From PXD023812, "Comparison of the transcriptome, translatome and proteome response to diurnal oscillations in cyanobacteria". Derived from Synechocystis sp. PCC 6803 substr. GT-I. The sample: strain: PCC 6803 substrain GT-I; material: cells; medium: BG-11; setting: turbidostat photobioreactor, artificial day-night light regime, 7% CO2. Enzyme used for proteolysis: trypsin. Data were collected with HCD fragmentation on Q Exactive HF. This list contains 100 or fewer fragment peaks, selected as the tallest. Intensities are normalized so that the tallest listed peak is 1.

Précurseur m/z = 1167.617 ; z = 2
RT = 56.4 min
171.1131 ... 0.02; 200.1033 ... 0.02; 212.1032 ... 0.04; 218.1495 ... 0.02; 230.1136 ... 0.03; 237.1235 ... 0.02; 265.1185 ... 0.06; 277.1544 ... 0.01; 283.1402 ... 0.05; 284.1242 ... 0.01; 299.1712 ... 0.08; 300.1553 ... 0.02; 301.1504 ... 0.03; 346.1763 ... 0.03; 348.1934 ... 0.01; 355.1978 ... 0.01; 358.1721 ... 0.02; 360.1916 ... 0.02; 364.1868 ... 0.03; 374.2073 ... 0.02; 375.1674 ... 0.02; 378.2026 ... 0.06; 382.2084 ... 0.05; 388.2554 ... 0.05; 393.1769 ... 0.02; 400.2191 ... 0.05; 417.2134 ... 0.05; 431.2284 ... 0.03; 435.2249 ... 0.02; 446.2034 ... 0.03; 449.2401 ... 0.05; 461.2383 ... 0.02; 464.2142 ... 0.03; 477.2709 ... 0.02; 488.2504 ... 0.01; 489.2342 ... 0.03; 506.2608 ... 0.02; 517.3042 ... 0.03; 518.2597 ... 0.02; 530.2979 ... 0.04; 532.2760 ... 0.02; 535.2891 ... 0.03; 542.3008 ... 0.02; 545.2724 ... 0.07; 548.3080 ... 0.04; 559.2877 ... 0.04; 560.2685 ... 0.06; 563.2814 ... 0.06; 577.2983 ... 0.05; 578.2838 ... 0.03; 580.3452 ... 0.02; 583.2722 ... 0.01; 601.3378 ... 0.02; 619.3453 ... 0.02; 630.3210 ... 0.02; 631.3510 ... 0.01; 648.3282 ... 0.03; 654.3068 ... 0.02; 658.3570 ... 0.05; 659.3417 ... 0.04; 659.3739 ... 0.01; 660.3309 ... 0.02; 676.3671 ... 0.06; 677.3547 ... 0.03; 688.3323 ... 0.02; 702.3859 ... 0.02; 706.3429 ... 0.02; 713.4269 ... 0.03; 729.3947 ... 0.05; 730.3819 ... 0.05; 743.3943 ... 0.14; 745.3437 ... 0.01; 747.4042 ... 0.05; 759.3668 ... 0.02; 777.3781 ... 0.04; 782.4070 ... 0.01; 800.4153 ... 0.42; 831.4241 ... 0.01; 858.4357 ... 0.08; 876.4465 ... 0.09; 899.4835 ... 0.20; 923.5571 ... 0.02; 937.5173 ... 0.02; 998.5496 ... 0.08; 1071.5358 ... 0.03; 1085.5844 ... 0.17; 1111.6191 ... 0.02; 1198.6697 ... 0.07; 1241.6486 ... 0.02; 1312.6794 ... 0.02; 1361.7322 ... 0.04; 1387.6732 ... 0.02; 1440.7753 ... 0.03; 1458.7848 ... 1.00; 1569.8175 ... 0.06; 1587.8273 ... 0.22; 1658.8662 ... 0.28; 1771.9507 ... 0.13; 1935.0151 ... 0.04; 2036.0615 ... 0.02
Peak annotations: y2 218.1495, y4 388.2554, y7 743.3943, y8 800.4153, y9 899.4835, y10 998.5496, y11 1085.5844, y12 1198.6697, y13 1361.7322, y14 1458.7848, y15 1587.8273, y16 1658.8662, y17 1771.9507, y18 1935.0151, y19 2036.0615, b2 171.1131, b3 299.1712, b4 400.2191, b5 563.2814, b6 676.3671, b7 747.4042, b8 876.4465, y8-18 782.4070, y14-18 1440.7753, y15-18 1569.8175, b4-18 382.2084, b5-18 545.2724, b6-18 658.3570, b6-17 659.3417, b7-18 729.3947, b7-17 730.3819, b8-18 858.4357, a5 535.2891, internal AQ 200.1033, internal QT-18 212.1032, internal QT 230.1136, internal TY-28 237.1235, internal TY 265.1185, internal YL 277.1544, internal AQT-18 283.1402, internal GPE 284.1242, internal EGL 300.1553, internal AQT 301.1504, internal YLS-18 346.1763, internal YLA 348.1934, internal TYL-18 360.1916, internal YLS 364.1868, internal PYL 374.2073, internal QTY-18 375.1674, internal TYL 378.2026, internal QTY 393.1769, internal TYLA 449.2401, internal PYLS 461.2383, internal AQTY 464.2142, internal QTYL 506.2608, internal PYLSVV 659.3739
Candidates, best first:
  VAQTYLAEPYLSVVGPEEGLAK, probability 99%
Chemical formula: C107H168N24O34 | Theoretical neutral mass: 2333.2155 Da | Matched intensity: 80% | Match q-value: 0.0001 | Protein: Processing protease (sll2009, P73669) | Residues: 397-418 | Species: Synechocystis sp. | Order not fixed by the main ion series: V1-A2, P16-E18, G19-L20, A21-K22